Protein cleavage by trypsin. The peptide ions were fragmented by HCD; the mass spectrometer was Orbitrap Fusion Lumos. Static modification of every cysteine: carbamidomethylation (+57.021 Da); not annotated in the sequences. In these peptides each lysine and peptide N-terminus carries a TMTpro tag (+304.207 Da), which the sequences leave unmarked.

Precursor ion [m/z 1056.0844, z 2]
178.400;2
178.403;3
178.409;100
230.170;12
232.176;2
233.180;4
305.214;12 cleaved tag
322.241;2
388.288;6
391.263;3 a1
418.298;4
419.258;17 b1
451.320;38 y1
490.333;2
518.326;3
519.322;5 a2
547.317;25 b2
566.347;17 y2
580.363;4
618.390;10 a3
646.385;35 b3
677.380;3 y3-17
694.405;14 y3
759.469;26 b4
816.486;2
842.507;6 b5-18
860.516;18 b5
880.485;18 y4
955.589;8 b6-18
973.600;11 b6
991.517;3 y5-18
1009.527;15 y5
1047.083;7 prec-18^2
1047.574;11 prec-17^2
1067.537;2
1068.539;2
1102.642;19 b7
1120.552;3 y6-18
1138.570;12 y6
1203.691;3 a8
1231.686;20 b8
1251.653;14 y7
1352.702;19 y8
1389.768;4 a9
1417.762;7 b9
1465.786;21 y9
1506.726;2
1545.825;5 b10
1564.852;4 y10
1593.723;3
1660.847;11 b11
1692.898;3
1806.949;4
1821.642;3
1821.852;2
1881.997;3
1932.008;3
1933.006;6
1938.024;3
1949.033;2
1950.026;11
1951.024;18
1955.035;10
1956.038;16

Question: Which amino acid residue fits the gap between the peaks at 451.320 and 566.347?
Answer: The interval measures 115.027 and matches aspartate (D), residue mass 115.027.

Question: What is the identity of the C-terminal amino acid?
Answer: It is lysine (K).

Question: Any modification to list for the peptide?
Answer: No.

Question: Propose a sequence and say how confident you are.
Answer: NQVLTLEEWQDK 99%